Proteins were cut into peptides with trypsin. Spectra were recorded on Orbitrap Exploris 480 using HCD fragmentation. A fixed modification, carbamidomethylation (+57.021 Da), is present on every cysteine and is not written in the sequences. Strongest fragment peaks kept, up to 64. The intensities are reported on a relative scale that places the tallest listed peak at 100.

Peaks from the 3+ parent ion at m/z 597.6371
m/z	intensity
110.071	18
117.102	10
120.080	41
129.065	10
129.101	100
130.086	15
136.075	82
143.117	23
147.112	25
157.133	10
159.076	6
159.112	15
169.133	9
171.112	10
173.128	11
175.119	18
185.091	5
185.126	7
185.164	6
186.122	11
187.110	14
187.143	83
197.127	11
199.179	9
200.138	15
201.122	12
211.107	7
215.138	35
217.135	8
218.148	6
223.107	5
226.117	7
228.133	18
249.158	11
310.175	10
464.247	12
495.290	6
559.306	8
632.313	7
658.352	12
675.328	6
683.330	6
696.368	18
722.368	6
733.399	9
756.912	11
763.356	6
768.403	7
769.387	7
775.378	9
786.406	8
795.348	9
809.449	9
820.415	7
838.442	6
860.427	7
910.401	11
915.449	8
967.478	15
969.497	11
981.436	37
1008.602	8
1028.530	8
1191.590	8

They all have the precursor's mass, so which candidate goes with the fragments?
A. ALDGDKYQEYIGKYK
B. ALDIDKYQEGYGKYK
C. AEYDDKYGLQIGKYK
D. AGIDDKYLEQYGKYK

D
The counts of b and y ions that match are 8 for A, 7 for B, 4 for C and 12 for D.

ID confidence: 99%
Assigned peaks: 147.112 = y1, 310.175 = y2, 495.290 = y4, 658.352 = y5, 786.406 = y6, 915.449 = y7, 1028.530 = y8, 1191.590 = y9, 775.378 = y12++, 860.427 = y14++, 129.065 = b2, 763.356 = b7, 129.101 = y1-H2O, 130.086 = y1-NH3, 769.387 = y6-NH3, 136.075 = Y immonium